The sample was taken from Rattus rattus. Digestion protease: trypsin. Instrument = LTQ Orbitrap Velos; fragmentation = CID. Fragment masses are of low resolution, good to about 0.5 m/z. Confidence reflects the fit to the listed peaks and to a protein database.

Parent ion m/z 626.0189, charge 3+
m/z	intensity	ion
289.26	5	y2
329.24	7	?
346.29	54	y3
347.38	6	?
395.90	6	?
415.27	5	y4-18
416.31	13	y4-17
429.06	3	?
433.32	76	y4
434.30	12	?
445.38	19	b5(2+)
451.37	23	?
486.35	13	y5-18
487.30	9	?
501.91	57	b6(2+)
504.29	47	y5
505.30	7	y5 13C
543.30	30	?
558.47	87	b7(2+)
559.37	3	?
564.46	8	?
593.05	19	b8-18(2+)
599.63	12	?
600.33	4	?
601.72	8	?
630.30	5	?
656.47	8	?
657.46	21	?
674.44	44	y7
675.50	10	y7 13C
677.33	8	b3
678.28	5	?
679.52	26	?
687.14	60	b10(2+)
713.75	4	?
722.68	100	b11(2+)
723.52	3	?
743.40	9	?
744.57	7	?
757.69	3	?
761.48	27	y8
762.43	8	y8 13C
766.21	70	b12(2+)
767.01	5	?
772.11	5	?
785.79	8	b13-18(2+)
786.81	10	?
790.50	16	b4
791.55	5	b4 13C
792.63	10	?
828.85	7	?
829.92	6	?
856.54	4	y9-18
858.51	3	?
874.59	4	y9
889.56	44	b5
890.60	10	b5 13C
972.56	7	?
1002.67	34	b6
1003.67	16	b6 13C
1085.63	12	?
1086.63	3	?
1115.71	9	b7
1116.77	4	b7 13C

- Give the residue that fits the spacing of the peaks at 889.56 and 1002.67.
  The observed gap, 113.11, agrees with the residue mass of leucine or isoleucine (L/I), 113.08.

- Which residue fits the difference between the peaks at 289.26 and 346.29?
  Gap 57.03: glycine (G), residue mass 57.02.

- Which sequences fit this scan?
  [iTRAQ8plex]-ENEIVLLSGLASGNR
Assignment confidence: 99%
Competing matches: none in contention